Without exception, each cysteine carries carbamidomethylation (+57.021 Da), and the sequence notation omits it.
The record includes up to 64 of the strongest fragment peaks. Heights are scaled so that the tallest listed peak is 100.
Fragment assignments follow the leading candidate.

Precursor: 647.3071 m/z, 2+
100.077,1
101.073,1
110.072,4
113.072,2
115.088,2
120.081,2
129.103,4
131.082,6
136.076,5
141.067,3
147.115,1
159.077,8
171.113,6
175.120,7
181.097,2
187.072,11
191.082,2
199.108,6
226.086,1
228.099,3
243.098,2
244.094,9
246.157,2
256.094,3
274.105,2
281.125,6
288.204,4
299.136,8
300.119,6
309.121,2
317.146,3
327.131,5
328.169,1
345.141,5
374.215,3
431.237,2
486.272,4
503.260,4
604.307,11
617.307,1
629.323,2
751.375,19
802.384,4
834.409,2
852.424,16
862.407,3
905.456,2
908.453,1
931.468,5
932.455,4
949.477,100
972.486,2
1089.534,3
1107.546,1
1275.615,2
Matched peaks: 175.120: y1, 246.157: y2, 374.215: y3, 503.260: y4, 604.307: y5, 751.375: y6, 852.424: y7, 949.477: y8, 1107.546: y10, 187.072: b2, 244.094: b3, 345.141: b4, 834.409: y7-H2O, 931.468: y8-H2O, 932.455: y8-NH3, 1089.534: y10-H2O, 226.086: b3-H2O, 327.131: b4-H2O, 159.077: a2, 317.146: a4, 171.113: int TP-CO, 181.097: int TP-H2O, 199.108: int TP, 256.094: int DGT-H2O, 274.105: int DGT, 101.073: immonium Q, 120.081: immonium F
Proposed peptides:
- ADGTPTFTEQAR | 99%
Theoretical neutral mass: 1292.5997 Da; Error: -0.0 ppm; Share of listed intensity explained: 74%; From protein: Fatty acid metabolism regulator protein (fadR1, A0ABY3YUQ3); Position in protein: 5-16; Organism: Streptomyces rimosus; Precursor neutral mass: 1292.600 Da; Stretches of unproven order: A1-D2

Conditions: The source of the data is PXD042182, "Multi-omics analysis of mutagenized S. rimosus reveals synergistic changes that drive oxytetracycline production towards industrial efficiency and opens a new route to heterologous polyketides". Sample organism: Streptomyces rimosus subsp. rimosus. Sample details: material: cells. Digestion protease: trypsin. The instrument was Q Exactive HF. Fragment peaks have been charge-reduced to 1+ wherever their charge could be determined.